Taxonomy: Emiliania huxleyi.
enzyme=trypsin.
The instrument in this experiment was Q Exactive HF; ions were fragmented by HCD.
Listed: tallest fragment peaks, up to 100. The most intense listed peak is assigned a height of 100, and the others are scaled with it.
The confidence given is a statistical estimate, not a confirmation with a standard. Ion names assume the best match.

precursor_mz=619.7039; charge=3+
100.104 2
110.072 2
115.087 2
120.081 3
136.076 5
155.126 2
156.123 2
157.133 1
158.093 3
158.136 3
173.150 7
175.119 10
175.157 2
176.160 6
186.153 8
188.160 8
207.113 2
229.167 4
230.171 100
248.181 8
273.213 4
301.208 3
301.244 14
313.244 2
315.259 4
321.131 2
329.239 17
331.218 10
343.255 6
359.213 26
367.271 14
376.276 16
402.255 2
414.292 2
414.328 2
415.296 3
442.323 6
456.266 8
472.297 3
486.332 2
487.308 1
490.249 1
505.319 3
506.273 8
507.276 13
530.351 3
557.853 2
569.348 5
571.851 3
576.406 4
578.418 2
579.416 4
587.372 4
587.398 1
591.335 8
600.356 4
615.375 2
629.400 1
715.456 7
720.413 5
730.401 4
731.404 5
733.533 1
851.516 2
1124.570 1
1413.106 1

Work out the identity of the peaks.
376.276 y1+, 733.533 y2+, 367.271 y2++, 569.348 y6++, 329.239 b1+, 442.323 b2+, 720.413 b4+, 1124.570 b8+, 587.372 b3-H2O+, 301.244 a1+, 414.328 a2+, 136.076 Y immonium, 230.171 cleaved tag

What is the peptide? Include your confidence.
(+229.16)-VLYDTSTDK(+229.16)K(+229.16)
ID confidence: 0.99